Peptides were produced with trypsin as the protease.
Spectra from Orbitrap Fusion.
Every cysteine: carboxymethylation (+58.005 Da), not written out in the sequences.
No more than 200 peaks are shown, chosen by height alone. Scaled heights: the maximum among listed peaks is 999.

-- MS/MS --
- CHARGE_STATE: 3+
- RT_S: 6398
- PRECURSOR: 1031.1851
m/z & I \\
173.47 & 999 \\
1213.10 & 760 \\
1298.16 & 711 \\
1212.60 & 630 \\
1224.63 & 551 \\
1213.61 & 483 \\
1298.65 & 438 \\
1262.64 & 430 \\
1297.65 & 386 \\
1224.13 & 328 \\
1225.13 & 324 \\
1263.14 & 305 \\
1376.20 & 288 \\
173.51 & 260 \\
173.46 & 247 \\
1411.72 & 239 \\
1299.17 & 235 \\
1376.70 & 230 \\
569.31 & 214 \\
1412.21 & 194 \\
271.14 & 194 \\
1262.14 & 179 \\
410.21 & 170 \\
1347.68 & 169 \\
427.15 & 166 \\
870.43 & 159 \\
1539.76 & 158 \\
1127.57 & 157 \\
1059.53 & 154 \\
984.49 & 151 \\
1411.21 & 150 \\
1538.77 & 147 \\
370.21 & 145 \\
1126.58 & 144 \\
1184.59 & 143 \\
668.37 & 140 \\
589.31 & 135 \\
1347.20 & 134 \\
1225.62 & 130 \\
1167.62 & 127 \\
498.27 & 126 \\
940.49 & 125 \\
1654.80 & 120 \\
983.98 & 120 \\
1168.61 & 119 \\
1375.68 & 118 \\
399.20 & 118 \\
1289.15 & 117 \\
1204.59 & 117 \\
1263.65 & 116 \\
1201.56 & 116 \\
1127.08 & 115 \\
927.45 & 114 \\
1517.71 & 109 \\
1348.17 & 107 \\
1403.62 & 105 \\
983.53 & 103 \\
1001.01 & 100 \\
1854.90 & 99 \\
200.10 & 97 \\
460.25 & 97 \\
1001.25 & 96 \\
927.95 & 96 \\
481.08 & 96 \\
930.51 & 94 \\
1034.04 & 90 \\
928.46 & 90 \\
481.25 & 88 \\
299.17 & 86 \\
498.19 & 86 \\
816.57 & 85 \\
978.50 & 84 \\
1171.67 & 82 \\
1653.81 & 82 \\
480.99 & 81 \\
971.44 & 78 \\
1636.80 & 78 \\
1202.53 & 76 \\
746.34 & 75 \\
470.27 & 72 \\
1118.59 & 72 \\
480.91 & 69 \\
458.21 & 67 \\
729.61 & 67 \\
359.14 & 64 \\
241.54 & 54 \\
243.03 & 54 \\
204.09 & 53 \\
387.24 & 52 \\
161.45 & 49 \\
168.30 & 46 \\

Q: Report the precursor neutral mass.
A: Neutral mass: 3090.533 Da; formula: (m/z − 1.00728) × 3.

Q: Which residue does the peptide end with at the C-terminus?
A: Lysine (K).

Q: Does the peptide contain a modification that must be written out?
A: No modification to report.

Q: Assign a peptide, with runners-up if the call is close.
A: AAQAGVAVGDWVLSIDGENAGGLTHIEAQNK
ID confidence: 99%
Other possibilities: n/a

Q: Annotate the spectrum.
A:
- y23^2+i, 1213.10
- y25^2+i, 1298.16
- y23^2, 1212.60
- y23^2+2i, 1213.61
- y25^2+2i, 1298.65
- y24^2+i, 1262.64
- y25^2, 1297.65
- y24^2+2i, 1263.14
- y28^2+i, 1411.72
- b7, 569.31
- y28^2+2i, 1412.21
- b3, 271.14
- y24^2, 1262.14
- y21^2+2i, 1127.57
- y19^2+i, 984.49
- y28^2, 1411.21
- y15, 1538.77
- y21^2, 1126.58
- b8, 668.37
- y5, 589.31
- y26^2, 1347.20
- y11, 1167.62
- b6, 498.27
- y8, 940.49
- y19^2, 983.98
- y11+i, 1168.61
- y27^2, 1375.68
- b5, 399.20
- y25-NH3^2, 1289.15
- y24^2+3i, 1263.65
- y21^2+i, 1127.08
- y18^2, 927.45
- y4, 460.25
- y18^2+i, 927.95
- y18^2+2i, 928.46
- b6-NH3, 481.25
- AGVA internal, 299.17
- y16, 1653.81
- a6, 470.27
- GDW internal, 359.14

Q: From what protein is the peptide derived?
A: PDZ and LIM domain protein 7 (PDLIM7, A0A4X1SDF2), residues 96 to 126 (other genes whose proteins hold it: 1).

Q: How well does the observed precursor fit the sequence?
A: A theoretical m/z of 1031.1863 puts the error at -1.2 ppm.